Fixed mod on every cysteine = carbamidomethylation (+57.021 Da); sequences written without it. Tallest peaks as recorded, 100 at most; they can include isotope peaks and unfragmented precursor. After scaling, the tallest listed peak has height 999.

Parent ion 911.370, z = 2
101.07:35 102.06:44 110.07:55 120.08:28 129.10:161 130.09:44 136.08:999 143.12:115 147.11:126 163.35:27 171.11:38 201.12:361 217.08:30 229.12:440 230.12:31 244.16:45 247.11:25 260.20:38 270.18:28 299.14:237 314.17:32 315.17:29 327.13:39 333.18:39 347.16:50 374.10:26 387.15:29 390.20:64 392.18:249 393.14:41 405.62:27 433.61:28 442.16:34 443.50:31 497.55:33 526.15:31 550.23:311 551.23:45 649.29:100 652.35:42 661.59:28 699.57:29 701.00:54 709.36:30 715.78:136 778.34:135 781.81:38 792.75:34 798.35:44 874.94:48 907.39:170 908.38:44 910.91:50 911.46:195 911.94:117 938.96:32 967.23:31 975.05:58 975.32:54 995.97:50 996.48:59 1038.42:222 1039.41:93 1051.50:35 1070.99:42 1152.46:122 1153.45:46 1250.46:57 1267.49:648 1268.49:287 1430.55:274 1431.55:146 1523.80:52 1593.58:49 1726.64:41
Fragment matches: 147.11 = y1 +K | 333.18 = y3 +GE | 390.20 = y4 +G | 550.23 = y5 +C | 649.29 = y6 +V | 778.34 = y7 +E | 907.39 = y8 +E | 1038.42 = y9 +M | 1152.46 = y10 +N | 1267.49 = y11 +N[Deamidated] | 1430.55 = y12 +Y | 715.78 = y12++ | 229.12 = b2 +DI | 392.18 = b3 +Y | 129.10 = y1-H2O | 130.09 = y1-NH3 | 315.17 = y3-H2O | 1250.46 = y11-NH3 | 201.12 = a2 | 299.14 = YY-CO internal | 327.13 = YY internal | 393.14 = YN[Deamidated]N internal | 442.16 = YYN[Deamidated] internal | 102.06 = imm E | 136.08 = imm Y | 551.23 = y5 isotope | 908.38 = y8 isotope | 1268.49 = y11 isotope | 1431.55 = y12 isotope
Call: DIYYN[Deamidated]NMEEVCGGEK [likely, 65%] / DIYYNN[Deamidated]MEEVCGGEK [long shot, 35%]
Organism: Homo sapiens
Neutral mass: 1820.725 Da

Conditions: Sample source (organism): Homo sapiens. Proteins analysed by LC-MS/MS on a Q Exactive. Experimental condition: method: Q Exactive, LC-MS/MS. Protease for the digest: trypsin. Acquired with HCD fragmentation.